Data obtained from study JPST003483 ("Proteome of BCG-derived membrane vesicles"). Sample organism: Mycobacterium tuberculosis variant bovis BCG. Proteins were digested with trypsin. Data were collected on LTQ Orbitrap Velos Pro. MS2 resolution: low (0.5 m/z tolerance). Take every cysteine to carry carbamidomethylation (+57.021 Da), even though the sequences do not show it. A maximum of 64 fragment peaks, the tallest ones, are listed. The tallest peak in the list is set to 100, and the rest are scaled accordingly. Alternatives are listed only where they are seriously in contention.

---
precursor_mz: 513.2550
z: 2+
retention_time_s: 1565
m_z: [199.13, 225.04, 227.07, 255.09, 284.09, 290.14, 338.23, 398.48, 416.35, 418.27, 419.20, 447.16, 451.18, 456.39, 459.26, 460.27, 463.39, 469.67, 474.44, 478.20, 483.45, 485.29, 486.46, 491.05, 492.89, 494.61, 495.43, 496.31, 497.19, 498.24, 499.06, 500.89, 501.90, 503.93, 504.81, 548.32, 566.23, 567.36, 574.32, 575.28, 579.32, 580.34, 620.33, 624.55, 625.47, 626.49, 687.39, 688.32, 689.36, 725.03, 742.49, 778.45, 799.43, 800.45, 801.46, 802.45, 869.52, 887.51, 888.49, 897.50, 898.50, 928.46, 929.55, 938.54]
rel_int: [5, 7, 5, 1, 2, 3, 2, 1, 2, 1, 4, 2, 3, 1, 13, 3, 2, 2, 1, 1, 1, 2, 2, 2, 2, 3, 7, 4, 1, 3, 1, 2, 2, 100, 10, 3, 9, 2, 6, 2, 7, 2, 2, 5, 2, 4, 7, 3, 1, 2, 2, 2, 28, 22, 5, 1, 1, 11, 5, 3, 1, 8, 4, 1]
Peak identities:
- 579.32: y4
- 290.14: y4²⁺
- 799.43: y6
- 928.46: y7
- 227.07: b2
- 447.16: b4
- 199.13: a2
- 419.20: a4
- 503.93: precursor-H2O²⁺
- 580.34: y4 isotope
- 929.55: y7 isotope
Likeliest peptide: PEGYYQIR
Reliability: very strong, 98%
Chemical formula: C47H68N12O14
Monoisotopic mass: 1024.4978 Da
Error: -2.3 ppm
Intensity explained: 47%
Taxon: Mycobacterium tuberculosis
Peptide ends: one end was not made by the enzyme